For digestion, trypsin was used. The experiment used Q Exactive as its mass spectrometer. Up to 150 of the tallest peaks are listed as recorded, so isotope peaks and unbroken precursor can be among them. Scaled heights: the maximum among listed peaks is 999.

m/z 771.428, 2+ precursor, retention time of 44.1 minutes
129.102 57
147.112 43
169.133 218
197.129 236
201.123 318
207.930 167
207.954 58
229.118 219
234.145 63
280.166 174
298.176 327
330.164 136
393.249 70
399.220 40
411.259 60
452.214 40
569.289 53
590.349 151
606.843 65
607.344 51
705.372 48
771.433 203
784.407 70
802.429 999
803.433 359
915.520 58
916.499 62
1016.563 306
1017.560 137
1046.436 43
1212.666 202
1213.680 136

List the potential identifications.
DITPVTLPDGTVVSK (99%)

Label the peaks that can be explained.
147.112 = y1; 234.145 = y2; 590.349 = y6; 705.372 = y7; 802.429 = y8; 915.520 = y9; 1016.563 = y10; 1212.666 = y12; 606.843 = y12^2; 229.118 = b2; 330.164 = b3; 129.102 = y1-H2O; 784.407 = y8-H2O; 201.123 = a2; 169.133 = PV-CO internal; 197.129 = PV internal; 280.166 = TPV-H2O internal; 298.176 = TPV internal; 399.220 = TPVT internal; 411.259 = ITPV internal; 569.289 = PDGTVV internal; 607.344 = y12^2 isotope; 803.433 = y8 isotope; 1017.560 = y10 isotope; 1213.680 = y12 isotope

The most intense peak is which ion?
Assignment for m/z 802.429: y8, i.e. the last 8 residues (PDGTVVSK), charge 1+.

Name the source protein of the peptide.
Acetyl-CoA acetyltransferase (RAM_41655, A0A9R0UDH0), residues 214 to 228.